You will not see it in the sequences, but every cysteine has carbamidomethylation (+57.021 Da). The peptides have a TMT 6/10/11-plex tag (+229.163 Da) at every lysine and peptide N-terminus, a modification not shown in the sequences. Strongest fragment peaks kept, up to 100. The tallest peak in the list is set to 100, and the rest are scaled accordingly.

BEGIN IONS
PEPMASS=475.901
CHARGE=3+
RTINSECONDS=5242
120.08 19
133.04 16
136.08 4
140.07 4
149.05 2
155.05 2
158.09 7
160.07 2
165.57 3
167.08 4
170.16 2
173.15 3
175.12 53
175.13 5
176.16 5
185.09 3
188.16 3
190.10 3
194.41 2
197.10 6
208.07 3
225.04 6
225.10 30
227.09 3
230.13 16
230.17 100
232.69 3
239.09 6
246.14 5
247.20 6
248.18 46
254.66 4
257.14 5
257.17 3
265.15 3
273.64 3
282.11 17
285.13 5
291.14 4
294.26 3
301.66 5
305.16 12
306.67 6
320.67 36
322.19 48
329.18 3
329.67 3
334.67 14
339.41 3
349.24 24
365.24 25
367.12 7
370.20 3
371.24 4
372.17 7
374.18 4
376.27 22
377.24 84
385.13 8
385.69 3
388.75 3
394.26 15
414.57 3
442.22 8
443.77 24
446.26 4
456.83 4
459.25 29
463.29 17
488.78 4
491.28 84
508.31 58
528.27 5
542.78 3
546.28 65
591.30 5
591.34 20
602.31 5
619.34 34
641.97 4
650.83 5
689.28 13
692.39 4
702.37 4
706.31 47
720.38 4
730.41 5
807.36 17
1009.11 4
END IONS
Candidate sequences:
#1 FNQTCSHFR (99%)
Chemical formula: C59[13C]4H93N18[15N]O17S | Monoisotopic mass: 1424.6822 Da | Explained intensity: 65% | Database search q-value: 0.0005 | Neutral mass: 1424.681 Da | Order not shown by the fragments: none
Peak annotations:
ion	m/z
imm(F)	120.08
imm(C(cam))	133.04
y1-NH3	158.09
y1	175.12
SH-CO internal	197.10
SH internal	225.10
y3++	230.13
intact tag	230.17
HF-CO internal	257.14
y4++	273.64
HF internal	285.13
y2-NH3	305.16
y2	322.19
a1	349.24
CSH-H2O internal	367.12
SHF internal	372.17
b1	377.24
CSH internal	385.13
y3-NH3	442.22
y3	459.25
a2	463.29
b2	491.28
y4-H2O	528.27
y4	546.28
a3	591.34
b3-NH3	602.31
b3	619.34
y5-NH3	689.28
a4	692.39
b4-H2O	702.37
y5	706.31
b4	720.38
y6	807.36

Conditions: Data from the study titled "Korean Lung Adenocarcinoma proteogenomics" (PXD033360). Species sampled: Homo sapiens. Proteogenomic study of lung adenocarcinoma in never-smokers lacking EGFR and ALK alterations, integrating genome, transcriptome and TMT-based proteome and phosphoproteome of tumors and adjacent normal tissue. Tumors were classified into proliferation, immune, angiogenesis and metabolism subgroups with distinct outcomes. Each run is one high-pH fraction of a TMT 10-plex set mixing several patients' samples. Sample details: material: lung tissue; clinical group: never-smoker lung adenocarcinoma without EGFR or ALK alteration; extract: tryptic peptides, high-pH reversed-phase fraction, global proteome; fraction: 2. Digestion was done with trypsin. Fragment spectra were generated by HCD and measured on Q Exactive.